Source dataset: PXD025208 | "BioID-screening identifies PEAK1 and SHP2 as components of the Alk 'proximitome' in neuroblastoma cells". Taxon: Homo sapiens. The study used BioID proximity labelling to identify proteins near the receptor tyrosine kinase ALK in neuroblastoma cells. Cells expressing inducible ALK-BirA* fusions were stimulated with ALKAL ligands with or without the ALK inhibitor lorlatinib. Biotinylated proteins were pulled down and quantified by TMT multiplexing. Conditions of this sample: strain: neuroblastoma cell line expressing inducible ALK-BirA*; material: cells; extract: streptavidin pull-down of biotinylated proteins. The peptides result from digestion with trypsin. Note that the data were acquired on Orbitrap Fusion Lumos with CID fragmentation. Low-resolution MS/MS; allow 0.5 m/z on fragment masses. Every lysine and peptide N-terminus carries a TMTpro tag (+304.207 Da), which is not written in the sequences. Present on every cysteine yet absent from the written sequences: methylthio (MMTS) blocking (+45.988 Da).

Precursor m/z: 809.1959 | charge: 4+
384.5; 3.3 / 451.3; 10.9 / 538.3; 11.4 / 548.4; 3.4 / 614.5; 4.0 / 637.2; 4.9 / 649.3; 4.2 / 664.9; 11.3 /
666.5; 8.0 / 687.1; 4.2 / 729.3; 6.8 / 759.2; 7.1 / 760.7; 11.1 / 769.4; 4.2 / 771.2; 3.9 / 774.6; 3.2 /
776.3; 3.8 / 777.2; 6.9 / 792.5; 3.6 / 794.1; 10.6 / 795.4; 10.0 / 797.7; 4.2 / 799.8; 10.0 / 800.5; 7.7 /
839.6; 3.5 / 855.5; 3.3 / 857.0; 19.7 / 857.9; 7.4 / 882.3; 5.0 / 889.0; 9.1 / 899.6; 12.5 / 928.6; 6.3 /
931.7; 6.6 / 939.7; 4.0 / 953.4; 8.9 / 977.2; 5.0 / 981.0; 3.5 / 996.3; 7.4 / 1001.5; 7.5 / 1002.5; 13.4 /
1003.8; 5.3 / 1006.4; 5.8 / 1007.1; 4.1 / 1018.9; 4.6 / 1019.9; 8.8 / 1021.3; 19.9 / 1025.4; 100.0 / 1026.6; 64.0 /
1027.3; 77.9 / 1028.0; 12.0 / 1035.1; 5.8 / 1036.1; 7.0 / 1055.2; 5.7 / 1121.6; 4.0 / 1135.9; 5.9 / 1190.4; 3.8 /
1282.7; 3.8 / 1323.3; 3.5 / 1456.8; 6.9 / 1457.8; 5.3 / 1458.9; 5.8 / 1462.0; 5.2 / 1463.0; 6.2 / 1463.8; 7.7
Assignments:
451.3  y1
538.3  y2
666.5  y3
795.4  y4
614.5  y5²⁺
664.9  y6²⁺
931.7  y10²⁺
981.0  y11²⁺
1190.4  y15²⁺
855.5  b5
687.1  b10²⁺
760.7  b11²⁺
889.0  b13²⁺
953.4  b14²⁺
857.0  b17³⁺
899.6  b18³⁺
794.1  y8²⁺ or y15³⁺
Proposed sequence: ERPPAPSSFVFQEETKEQSK, probability 99%
PTMs: only the fixed ones | Precursor mass error: -0.1 ppm | Backbone bonds with an ion: 11 of 19 | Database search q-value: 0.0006 | Protein: A-kinase anchor protein 12 (AKAP12, Q02952) | Residues: 1219-1238 | Species: Homo sapiens